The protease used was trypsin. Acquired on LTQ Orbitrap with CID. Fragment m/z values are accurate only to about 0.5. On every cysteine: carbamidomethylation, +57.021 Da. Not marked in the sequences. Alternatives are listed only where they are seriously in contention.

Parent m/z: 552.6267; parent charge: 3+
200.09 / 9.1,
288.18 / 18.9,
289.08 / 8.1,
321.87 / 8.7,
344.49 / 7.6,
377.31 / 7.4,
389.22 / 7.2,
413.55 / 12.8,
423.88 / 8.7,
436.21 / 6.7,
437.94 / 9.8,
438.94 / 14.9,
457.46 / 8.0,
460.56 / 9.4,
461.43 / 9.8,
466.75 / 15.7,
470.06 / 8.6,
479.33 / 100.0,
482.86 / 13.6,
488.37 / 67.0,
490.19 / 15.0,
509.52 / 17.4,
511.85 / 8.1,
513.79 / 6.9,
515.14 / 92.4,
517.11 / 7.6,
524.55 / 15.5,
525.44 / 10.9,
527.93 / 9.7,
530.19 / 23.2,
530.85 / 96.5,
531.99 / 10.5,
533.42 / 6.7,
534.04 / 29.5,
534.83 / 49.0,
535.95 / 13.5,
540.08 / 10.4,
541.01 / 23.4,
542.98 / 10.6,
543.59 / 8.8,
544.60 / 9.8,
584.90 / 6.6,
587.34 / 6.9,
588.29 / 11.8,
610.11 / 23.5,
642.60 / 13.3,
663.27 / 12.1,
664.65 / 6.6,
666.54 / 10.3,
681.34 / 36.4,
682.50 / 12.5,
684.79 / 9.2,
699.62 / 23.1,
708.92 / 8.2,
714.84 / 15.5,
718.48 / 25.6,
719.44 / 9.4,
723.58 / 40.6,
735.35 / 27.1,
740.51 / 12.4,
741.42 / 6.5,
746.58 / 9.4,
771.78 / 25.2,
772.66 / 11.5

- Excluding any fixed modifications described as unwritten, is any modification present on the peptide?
  No, none to report.

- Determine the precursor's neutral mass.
  Multiplying (m/z − 1.00728) by 3 gives a neutral mass of 1654.858 Da.

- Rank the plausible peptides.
  LPNLKDEKGDEELR
P(correct): 99%
Lower-ranked matches: none in contention

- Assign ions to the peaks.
  288.18 (y2+); 718.48 (y6+); 423.88 (y7++); 488.37 (y8++); 610.11 (y10++); 666.54 (y11++); 723.58 (y12++); 771.78 (y13++); 515.14 (y13+++); 681.34 (b6+); 470.06 (b8++); 684.79 (b12++); 479.33 (y8-H2O++); 682.50 (b6+ isotope); 719.44 (y6+ isotope)